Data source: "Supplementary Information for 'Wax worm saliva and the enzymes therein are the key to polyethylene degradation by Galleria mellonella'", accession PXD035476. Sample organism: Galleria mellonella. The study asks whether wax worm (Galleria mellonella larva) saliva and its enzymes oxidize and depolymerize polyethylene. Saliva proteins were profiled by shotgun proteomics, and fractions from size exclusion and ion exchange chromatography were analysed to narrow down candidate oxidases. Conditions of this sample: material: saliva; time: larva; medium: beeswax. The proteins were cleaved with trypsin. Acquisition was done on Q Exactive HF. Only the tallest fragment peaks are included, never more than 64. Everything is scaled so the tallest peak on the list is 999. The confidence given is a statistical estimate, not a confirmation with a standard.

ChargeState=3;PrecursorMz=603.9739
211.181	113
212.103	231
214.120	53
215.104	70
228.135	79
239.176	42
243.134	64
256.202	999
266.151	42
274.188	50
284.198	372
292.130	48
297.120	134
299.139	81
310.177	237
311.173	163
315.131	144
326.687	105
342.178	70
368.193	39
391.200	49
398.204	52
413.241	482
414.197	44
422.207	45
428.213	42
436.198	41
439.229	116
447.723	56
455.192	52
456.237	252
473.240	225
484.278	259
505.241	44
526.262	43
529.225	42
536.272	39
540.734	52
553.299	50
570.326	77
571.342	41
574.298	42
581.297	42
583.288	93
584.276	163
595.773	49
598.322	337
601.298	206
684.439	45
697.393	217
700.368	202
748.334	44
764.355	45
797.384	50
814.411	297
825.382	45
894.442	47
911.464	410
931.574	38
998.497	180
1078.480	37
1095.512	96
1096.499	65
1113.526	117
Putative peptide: (+57.02)-LIEANVDSPNVQYYK
Confidence: fair
Ion assignments: 310.18 is y2, 473.24 is y3, 601.30 is y4, 700.37 is y5, 814.41 is y6, 911.46 is y7, 456.24 is y7^2+, 998.50 is y8, 1113.53 is y9, 284.20 is b2, 413.24 is b3, 484.28 is b4, 598.32 is b5, 697.39 is b6, 583.29 is y4-H2O, 584.28 is y4-NH3, 342.18 is y5-NH3^2+, 797.38 is y6-NH3, 894.44 is y7-NH3, 447.72 is y7-NH3^2+, 1095.51 is y9-H2O, 1096.50 is y9-NH3, 581.30 is b5-NH3, 256.20 is a2, 570.33 is a5, 212.10 is internal PN, 214.12 is internal NV, 215.10 is internal VD, 228.14 is internal VQ, 243.13 is internal IE, 292.13 is internal QY, 297.12 is internal EAN-H2O, 311.17 is internal PNV, 315.13 is internal EAN, 391.20 is internal VQY, 398.20 is internal SPNV, 414.20 is internal EANV, 428.21 is internal IEAN, 439.23 is internal PNVQ, 455.19 is internal QYY, 505.24 is internal NVQY